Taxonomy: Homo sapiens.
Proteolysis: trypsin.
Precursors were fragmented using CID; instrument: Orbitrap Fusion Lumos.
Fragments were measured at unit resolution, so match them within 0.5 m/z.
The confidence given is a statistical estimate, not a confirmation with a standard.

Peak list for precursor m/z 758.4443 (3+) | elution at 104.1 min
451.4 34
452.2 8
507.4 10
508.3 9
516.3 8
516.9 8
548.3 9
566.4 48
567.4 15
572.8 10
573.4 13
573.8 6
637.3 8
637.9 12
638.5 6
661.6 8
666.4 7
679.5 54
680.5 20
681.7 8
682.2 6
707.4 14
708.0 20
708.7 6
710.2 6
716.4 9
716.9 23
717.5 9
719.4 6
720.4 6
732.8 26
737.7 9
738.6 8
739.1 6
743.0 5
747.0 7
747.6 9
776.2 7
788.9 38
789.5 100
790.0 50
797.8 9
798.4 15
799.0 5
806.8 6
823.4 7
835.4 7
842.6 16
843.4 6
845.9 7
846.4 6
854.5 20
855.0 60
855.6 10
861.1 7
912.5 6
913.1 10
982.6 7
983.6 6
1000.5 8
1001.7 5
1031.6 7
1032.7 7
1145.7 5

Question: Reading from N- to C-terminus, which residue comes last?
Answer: That is lysine (K).

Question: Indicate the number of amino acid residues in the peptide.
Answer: Number of residues: 16.

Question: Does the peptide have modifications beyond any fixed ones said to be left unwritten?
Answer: Yes, as follows: a TMTpro tag on the N-terminus and a TMTpro tag on K16.

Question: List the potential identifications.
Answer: (+304.21)-GLTIVGSVLEGTYLDK(+304.21)
Certainty: 99%

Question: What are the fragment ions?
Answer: y1 451.4, y1+i 452.2, b8-H2O^2 507.4, b8^2 516.3, a3 or y2-H2O 548.3, y2 566.4, y2+i 567.4, b9^2 572.8, b10^2 637.3, a4 or y3-H2O 661.6, y3 679.5, y3+i 680.5, b12^2 716.4, b13-H2O^2 788.9, y4 842.6, y4+i 843.4, b14^2 854.5, y6-H2O 982.6, y6 1000.5, y6+i 1001.7, b8 1031.6